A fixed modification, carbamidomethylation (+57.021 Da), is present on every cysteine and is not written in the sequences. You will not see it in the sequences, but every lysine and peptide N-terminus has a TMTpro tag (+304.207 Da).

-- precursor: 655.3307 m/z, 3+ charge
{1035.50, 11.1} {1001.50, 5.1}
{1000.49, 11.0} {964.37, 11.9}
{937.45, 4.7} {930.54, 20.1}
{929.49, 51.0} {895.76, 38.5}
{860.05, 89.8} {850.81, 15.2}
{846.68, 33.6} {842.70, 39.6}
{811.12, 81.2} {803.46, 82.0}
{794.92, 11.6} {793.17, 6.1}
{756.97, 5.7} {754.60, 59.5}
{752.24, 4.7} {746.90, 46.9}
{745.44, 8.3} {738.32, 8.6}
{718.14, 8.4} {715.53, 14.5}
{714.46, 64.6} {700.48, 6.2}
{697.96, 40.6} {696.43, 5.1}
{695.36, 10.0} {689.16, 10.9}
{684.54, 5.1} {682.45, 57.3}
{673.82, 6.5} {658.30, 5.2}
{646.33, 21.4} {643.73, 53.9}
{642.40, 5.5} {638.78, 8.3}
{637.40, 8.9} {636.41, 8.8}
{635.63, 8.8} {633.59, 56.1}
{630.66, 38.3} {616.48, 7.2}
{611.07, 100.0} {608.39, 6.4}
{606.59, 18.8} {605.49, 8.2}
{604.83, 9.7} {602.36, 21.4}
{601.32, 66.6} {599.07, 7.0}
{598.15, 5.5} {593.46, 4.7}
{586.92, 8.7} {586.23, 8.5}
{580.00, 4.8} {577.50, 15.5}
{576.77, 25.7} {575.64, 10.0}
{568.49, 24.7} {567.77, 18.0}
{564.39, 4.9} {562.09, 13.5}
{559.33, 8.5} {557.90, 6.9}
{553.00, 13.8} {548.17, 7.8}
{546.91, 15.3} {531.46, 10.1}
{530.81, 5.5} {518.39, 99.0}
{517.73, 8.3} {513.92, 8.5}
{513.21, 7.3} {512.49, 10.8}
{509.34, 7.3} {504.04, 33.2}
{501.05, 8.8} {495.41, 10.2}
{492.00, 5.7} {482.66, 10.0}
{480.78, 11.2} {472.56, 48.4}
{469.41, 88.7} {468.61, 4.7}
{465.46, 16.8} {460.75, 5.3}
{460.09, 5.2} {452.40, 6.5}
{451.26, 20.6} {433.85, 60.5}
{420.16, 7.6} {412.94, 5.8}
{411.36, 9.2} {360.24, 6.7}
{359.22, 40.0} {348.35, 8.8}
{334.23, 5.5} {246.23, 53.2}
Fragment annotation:
| m/z | ion |
|---|---|
| 246.23 | y2+ |
| 359.22 | y3+ |
| 472.56 | y4+ |
| 601.32 | y5+ |
| 714.46 | y6+ |
| 842.70 | y7+ |
| 929.49 | y8+ |
| 465.46 | y8++ |
| 1000.49 | y9+ |
| 501.05 | y9++ |
| 557.90 | y10++ |
| 586.23 | y11++ |
| 964.37 | b6+ |
| 1035.50 | b7+ |
| 518.39 | b7++ |
| 562.09 | b8++ |
| 682.45 | b10++ |
| 746.90 | b11++ |
| 803.46 | b12++ |
| 860.05 | b13++ |
| 895.76 | b14++ |
| 695.36 | b4-H3PO4+ |
| 937.45 | b7-H3PO4+ |
| 469.41 | b7-H3PO4++ |
| 553.00 | b8-H2O++ |
| 576.77 | b9-H3PO4++ |
| 633.59 | b10-H3PO4++ |
| 697.96 | b11-H3PO4++ |
| 754.60 | b12-H3PO4++ |
| 811.12 | b13-H3PO4++ |
| 846.68 | b14-H3PO4++ |
| 360.24 | y3+ isotope |
| 602.36 | y5+ isotope |
| 715.53 | y6+ isotope |
| 930.54 | y8+ isotope |
| 1001.50 | y9+ isotope |
Best hit: SYS[Phospho]AGNASQLELLAR (80%); else S[Phospho]YSAGNASQLELLAR (20%)
The fragments leave the site open.
From protein: KN motif and ankyrin repeat domains 1 (Kank1, E9Q238); Position in protein: 323-337; Taxon: Mus musculus; Precursor neutral mass: 1962.970 Da

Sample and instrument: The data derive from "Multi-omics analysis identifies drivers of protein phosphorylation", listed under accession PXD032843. Sampled organism(s): Mus musculus. Recorded for this sample: strain: Collaborative Cross strains (mixed in multiplex); material: kidney; treatment: fasted 6 hours; extract: Fe-NTA phosphopeptide enrichment; multiplexed samples: male and female mice of 58 Collaborative Cross strains plus pooled reference. The proteins had been digested by trypsin. How were the ions fragmented? By CID. Fragment m/z values are accurate only to about 0.5.